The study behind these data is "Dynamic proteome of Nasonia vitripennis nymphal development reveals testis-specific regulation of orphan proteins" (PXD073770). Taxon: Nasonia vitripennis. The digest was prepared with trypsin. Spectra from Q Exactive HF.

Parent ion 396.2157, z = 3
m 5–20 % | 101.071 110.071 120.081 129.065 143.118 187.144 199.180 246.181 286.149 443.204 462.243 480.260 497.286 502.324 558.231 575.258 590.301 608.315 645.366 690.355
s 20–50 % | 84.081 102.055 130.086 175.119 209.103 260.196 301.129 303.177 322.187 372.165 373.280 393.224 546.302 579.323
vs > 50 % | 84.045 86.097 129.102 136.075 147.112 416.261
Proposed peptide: AHLASQYLQR [very high, 99%]
Mods: none
Calculated monoisotopic mass: 1185.6255 Da
Share of listed intensity explained: 54%
Cleavages seen: 8 of 9
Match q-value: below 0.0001
Protein match: Polyadenylate-binding protein (100113726, A0A7M7J6Q0)
Precursor neutral mass: 1185.625 Da
Stretches of unproven order: A1-H2
Peak identities: y1 = 175.12, y2 = 303.18, y3 = 416.26, y4 = 579.32, b2 = 209.10, b3 = 322.19, b4 = 393.22, b5 = 480.26, b6 = 608.32, y2-NH3 = 286.15, y5-NH3 = 690.36, b5-H2O = 462.24, b6-H2O = 590.30, imm Q-NH3 = 84.05, imm L/I = 86.10, imm Q = 101.07, imm H = 110.07, imm Y = 136.08